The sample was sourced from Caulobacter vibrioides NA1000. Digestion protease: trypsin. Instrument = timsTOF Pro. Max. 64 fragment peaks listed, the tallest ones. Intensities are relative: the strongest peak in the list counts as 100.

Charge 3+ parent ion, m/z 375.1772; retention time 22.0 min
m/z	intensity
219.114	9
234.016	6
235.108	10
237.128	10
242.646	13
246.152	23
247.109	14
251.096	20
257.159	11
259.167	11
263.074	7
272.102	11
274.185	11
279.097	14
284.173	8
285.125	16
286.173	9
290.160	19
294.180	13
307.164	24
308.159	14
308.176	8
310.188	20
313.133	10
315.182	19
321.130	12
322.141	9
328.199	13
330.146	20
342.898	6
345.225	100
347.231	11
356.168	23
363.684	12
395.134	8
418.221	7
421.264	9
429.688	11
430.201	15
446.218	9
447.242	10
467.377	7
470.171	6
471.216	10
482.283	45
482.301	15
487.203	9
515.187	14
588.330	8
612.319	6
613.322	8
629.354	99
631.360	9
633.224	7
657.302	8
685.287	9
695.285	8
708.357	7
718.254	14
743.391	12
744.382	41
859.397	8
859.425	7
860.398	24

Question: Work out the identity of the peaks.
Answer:
| m/z | ion |
|---|---|
| 274.185 | y2 |
| 345.225 | y3 |
| 482.283 | y4 |
| 629.354 | y5 |
| 315.182 | y5 2+ |
| 744.382 | y6 |
| 859.397 | y7 |
| 430.201 | y7 2+ |
| 257.159 | y2-NH3 |
| 328.199 | y3-NH3 |
| 612.319 | y5-NH3 |
| 363.684 | y6-H2O 2+ |
| 247.109 | b2-H2O |
| 237.128 | a2 |
| 279.097 | YD internal |
| 515.187 | DDFH internal |

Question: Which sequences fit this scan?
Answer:
* TYDDFHAVR [confident]

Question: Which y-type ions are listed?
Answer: y2, y3, y4, y5, y6 and y7.

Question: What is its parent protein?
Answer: ABC transporter ATP-binding protein (CCNA_03408, A0A0H3CC83), residues 13 to 21.